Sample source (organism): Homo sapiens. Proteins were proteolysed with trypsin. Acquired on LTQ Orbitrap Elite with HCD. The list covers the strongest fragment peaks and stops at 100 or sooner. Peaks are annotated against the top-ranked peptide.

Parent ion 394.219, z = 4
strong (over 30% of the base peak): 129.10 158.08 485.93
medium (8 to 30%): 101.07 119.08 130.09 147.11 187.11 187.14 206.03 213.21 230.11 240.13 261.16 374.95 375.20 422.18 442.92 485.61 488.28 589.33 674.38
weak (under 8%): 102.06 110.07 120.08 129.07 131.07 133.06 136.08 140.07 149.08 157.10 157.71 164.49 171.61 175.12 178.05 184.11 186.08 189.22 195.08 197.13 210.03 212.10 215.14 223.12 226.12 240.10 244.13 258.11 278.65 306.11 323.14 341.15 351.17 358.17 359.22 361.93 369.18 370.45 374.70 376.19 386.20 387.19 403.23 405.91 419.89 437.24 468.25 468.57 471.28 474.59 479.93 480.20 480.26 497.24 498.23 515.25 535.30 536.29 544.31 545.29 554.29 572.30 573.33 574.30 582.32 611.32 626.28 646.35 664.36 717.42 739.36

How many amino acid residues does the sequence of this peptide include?
Length: 13 residues.

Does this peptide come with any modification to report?
Modifications to report: none.

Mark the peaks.
imm. Q 101.07, imm. E 102.06, y1-18 129.10, y1-17 130.09, y1 147.11, b2-18 212.10, b2 230.11, b4^2 244.13, y2 261.16, b3-18 341.15, y3-17 358.17, y6^2 359.22, y3 375.20, internal QEK 386.20, y10^3 405.91, y8-17^2 471.28, y4 488.28, internal QEKE 515.25, y9-18^2 535.30, y9^2 544.31, y5-17 572.30, y5 589.33, y11-17^2 664.36, y6 717.42

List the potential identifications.
1. TQEKEQIKTLNNK 0.99